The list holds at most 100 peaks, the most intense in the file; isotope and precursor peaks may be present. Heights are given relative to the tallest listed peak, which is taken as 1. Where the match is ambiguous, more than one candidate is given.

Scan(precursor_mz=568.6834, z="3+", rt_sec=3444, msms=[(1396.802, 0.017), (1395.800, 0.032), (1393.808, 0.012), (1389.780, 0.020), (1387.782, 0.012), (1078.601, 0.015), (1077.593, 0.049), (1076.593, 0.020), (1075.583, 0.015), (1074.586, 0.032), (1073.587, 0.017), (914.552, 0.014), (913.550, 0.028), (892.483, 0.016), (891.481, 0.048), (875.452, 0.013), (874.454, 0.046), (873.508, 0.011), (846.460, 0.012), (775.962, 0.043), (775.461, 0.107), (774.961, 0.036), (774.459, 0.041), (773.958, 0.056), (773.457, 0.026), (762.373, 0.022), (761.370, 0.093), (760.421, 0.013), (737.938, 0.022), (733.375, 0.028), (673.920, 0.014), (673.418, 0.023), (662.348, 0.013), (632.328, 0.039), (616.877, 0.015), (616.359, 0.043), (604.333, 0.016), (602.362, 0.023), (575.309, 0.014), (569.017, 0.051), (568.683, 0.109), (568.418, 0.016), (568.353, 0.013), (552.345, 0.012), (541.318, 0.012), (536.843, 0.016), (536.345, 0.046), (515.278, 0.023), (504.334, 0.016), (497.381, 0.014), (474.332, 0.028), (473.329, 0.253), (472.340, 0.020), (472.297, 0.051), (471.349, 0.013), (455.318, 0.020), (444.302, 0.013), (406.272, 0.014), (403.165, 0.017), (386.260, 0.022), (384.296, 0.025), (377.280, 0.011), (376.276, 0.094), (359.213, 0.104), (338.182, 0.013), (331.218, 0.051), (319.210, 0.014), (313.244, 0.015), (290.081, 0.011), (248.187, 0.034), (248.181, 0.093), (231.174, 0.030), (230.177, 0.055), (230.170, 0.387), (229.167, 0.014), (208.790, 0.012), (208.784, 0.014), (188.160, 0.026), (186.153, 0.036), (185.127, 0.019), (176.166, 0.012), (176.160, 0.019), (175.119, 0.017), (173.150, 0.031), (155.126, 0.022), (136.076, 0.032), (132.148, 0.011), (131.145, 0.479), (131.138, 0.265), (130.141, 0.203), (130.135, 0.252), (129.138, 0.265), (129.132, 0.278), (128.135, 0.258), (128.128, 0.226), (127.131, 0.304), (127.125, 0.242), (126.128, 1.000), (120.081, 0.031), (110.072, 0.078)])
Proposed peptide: (+229.16)-ELC(+57.02)ELK(+229.16)PK(+229.16), confident, 99%
Formula: C68[13C]12H137N14[15N]3O20S; Calculated mass: 1703.0260 Da; Error: +1.4 ppm; Intensity explained: 77%; Cleavages seen: 7 of 7; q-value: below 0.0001; Protein match: Cysteine and histidine-rich domain-containing protein 1 (CHORDC1, Q9UHD1); Residues: 84-91; Stretches of unproven order: none
Ion assignments: 376.276 y_1, 473.329 y_2, 472.340 y_4 2+, 616.877 y_6 2+, 673.418 y_7 2+, 359.213 b_1, 472.297 b_2, 632.328 b_3, 761.370 b_4, 874.454 b_5, 616.359 b_6 2+, 455.318 y_2-H2O, 331.218 a_1, 444.302 a_2, 604.333 a_3, 733.375 a_4, 846.460 a_5, 568.683 p 3+, 403.165 internal-LC(+57.02)E, 760.421 internal-C(+57.02)ELK(+229.16), 230.170 intact tag, 126.128 tag reporter, 127.125 tag reporter, 127.131 tag reporter, 128.128 tag reporter, 128.135 tag reporter, 129.132 tag reporter, 129.138 tag reporter, 130.135 tag reporter, 130.141 tag reporter, 131.138 tag reporter, 131.145 tag reporter, 132.148 tag reporter isotope, 231.174 intact tag isotope, 377.280 y_1 isotope, 474.332 y_2 isotope, 569.017 p 3+ isotope, 673.920 y_7 2+ isotope, 762.373 b_4 isotope, 875.452 b_5 isotope

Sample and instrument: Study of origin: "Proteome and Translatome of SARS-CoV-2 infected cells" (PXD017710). The sample comes from Homo sapiens. Conditions of this sample: run type: fraction series; material: cells; fraction: 6. Digestion of the proteins employed trypsin. Setup: Q Exactive HF, HCD.